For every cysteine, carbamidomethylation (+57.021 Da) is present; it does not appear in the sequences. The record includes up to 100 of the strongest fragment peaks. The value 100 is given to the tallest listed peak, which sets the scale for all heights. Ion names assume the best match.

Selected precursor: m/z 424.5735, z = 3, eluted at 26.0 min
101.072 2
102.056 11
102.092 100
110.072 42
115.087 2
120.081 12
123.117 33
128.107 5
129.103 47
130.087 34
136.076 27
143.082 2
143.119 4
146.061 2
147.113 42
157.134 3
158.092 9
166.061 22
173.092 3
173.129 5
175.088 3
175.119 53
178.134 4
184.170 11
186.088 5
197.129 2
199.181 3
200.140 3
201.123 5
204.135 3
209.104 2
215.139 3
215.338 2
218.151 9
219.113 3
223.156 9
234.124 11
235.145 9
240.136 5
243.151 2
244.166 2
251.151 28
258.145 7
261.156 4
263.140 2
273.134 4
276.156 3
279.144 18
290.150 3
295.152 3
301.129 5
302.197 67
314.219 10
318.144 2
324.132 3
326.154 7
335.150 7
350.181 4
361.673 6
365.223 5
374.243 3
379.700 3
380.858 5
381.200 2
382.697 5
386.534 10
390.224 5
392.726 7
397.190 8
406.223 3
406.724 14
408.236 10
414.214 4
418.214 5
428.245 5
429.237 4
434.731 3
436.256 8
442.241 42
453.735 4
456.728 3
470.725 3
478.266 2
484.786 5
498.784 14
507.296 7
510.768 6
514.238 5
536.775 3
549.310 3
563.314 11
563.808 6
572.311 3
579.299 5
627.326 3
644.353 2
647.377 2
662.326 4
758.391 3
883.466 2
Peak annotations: 147.113 [y1] | 276.156 [y2] | 279.144 [b4²⁺] | 350.181 [b6²⁺] | 406.724 [b7²⁺] | 442.241 [b8²⁺] | 498.784 [b9²⁺] | 129.103 [y1-H2O] | 130.087 [y1-NH3] | 258.145 [y2-H2O] | 102.056 [E immonium]
ID: RREDAALALEK (0.99)
PTMs: none | Elemental formula: C53H94N18O18 | Theoretical neutral mass: 1270.6993 Da | Error: -0.5 ppm | Cleavages seen: 6 of 10 | From protein: Uncharacterized protein (Esi_0027_0136, D7FUG1) | Protein positions: 1165-1175 | Organism: Ectocarpus siliculosus | Precursor neutral mass: 1270.699 Da | Residues whose order the peaks leave open: R1-D4
Looks chimeric with: IHYVNHAAFAK, 3+, precursor 424.23. Ions: 218.151 [y2] | 251.151 [b2] | 414.214 [b3] | 436.256 [y4] | 507.296 [y5] | 627.326 [b5] | 644.353 [y6] | 758.391 [y7]

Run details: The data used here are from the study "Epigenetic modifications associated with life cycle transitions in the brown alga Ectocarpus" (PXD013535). Material from Ectocarpus siliculosus was analysed. The sample: strain: Ec32; material: histones from isolated nuclei; extract: acid-extracted histones, SDS-PAGE gel band, protease digest. The digesting enzyme was trypsin. Precursors were fragmented using HCD; instrument: Q Exactive HF-X.